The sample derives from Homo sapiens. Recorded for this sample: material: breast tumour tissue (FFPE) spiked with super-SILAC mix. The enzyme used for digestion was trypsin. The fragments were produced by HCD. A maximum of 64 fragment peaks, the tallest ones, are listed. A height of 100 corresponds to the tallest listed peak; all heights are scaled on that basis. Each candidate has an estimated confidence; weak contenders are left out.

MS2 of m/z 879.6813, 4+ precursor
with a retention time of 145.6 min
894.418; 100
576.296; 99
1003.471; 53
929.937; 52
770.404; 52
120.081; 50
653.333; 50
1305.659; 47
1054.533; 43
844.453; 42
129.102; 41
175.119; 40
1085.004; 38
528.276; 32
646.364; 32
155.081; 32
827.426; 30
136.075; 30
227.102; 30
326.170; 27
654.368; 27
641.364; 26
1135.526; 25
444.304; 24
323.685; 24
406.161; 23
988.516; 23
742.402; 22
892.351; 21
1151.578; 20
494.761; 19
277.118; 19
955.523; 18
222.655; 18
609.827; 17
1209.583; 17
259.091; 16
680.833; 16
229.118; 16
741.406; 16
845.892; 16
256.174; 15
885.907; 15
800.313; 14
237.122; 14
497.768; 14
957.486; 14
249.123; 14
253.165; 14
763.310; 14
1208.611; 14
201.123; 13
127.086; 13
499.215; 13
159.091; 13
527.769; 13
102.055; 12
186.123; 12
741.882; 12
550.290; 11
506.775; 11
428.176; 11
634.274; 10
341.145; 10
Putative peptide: LREEIEGKGSFTYFAPSNEAWDNLDSDIRR
Posterior probability: 99%
Molecular formula: C154H231N43O52
Theoretical neutral mass: 3514.6753 Da
Mass error: +5.9 ppm
Intensity explained: 56%
Backbone bonds with an ion: 18 of 29
Residues whose order the peaks leave open: L1-E4, S17-E19, A20-D22, N23-D25, S26-D27, I28-R29
Interpreted peaks:
102.06 → immonium E
120.08 → immonium F
127.09 → b2-NH3²⁺
136.08 → immonium Y
159.09 → immonium W
175.12 → y1
186.12 → GK internal
201.12 → LD-CO internal
222.66 → y3²⁺
229.12 → LD internal
249.12 → FT internal
253.17 → b2-NH3
259.09 → EE internal
323.69 → y5²⁺
428.18 → PSNE internal
444.30 → y3
494.76 → y8²⁺
497.77 → b9-H2O²⁺
499.22 → SFTY internal
506.78 → b9²⁺
528.28 → b4
550.29 → b10²⁺
641.36 → b5
646.36 → y5
680.83 → y11²⁺
770.40 → b6
827.43 → b7
845.89 → y14²⁺
885.91 → y15-NH3²⁺
894.42 → y15²⁺
929.94 → y16²⁺
955.52 → b8
988.52 → y8
1003.47 → y17²⁺
1085.00 → y18²⁺
1135.53 → y19²⁺